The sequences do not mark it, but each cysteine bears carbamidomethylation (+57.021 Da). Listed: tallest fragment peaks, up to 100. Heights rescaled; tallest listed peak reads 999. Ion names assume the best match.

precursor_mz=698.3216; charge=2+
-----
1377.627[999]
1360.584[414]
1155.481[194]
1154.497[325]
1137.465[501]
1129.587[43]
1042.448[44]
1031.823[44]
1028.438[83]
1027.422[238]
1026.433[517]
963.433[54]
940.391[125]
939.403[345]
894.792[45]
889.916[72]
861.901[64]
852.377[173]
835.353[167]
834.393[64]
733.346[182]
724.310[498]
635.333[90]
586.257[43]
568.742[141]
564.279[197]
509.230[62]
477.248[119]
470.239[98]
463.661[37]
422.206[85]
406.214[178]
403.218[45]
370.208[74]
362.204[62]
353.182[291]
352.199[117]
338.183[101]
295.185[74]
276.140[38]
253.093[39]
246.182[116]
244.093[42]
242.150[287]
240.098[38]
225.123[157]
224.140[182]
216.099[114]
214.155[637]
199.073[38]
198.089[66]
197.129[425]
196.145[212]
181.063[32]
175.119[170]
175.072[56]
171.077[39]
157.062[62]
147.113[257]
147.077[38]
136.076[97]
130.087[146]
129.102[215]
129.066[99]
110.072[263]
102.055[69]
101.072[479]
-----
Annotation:
m/z 147.113: y1
m/z 246.182: y2
m/z 406.214: y3
m/z 477.248: y4
m/z 564.279: y5
m/z 724.310: y6
m/z 852.377: y7
m/z 939.403: y8
m/z 1026.433: y9
m/z 1154.497: y10
m/z 242.150: b2
m/z 370.208: b3
m/z 129.102: y1-H2O
m/z 130.087: y1-NH3
m/z 835.353: y7-NH3
m/z 1137.465: y10-NH3
m/z 568.742: y10-H2O(2+)
m/z 224.140: b2-H2O
m/z 225.123: b2-NH3
m/z 352.199: b3-H2O
m/z 353.182: b3-NH3
m/z 101.072: a1
m/z 214.155: a2
m/z 147.077: internal SS-CO
m/z 157.062: internal SS-H2O
m/z 175.072: internal SS
m/z 198.089: internal QS-H2O
m/z 216.099: internal QS
What it could be: {"QIQSSQCSACVK": "99%"}
Modifications: only the fixed ones; Precursor mass error: +0.3 ppm; Intensity explained: 57%; Bonds covered: 10 of 11; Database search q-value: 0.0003; Precursor neutral mass: 1394.629 Da; Residues the ladder does not order: Q1-I2

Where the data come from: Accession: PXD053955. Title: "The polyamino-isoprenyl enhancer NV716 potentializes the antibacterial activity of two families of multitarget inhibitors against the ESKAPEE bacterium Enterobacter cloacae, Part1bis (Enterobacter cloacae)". Taxonomy: Enterobacter cloacae. Sample conditions: strain: ATCC 23355; material: cell lysate; extract: streptavidin enrichment of click-labelled proteins. Digestion: trypsin. Spectra were acquired on Q Exactive Plus. Multiply charged fragments may be listed at their singly charged m/z, since the data were charge-deconvoluted.